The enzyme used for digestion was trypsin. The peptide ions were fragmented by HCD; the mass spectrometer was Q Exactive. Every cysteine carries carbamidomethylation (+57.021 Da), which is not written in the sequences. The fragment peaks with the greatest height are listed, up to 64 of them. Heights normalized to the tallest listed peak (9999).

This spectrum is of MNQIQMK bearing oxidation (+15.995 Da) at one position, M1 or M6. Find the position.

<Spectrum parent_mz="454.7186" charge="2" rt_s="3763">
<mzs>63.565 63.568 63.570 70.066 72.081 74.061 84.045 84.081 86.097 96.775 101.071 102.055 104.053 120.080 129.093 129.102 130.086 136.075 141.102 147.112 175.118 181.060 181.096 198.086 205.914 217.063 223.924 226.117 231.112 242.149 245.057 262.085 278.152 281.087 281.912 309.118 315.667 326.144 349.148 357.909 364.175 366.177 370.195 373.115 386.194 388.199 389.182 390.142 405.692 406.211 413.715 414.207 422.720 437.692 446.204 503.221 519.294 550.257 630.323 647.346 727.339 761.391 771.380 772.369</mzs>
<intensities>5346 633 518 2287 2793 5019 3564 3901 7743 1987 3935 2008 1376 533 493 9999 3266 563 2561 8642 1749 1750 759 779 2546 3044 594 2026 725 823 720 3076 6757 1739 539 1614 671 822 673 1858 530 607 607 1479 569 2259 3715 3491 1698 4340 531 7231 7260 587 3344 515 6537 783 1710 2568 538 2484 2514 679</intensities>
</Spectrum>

The modification sits at M1, so the peptide is M[Oxidation]NQIQMK. The ions y2 at 278.152, y3 at 406.211 and y4 at 519.294 fit M1 and not M6.

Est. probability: 0.99
Fragment ions: 147.11 = y1 | 278.15 = y2 | 406.21 = y3 | 519.29 = y4 | 647.35 = y5 | 761.39 = y6 | 262.09 = b2 | 390.14 = b3 | 503.22 = b4 | 129.10 = y1-H2O | 130.09 = y1-NH3 | 388.20 = y3-H2O | 389.18 = y3-NH3 | 630.32 = y5-NH3 | 315.67 = y5-NH3(2+) | 198.09 = b2-CH4SO | 245.06 = b2-NH3 | 326.14 = b3-CH4SO | 373.12 = b3-NH3 | 422.72 = precursor-CH4SO(2+) | 446.20 = precursor-NH3(2+) | 84.05 = imm Q-NH3 | 84.08 = imm K-NH3 | 86.10 = imm L/I | 101.07 = imm Q | 104.05 = imm M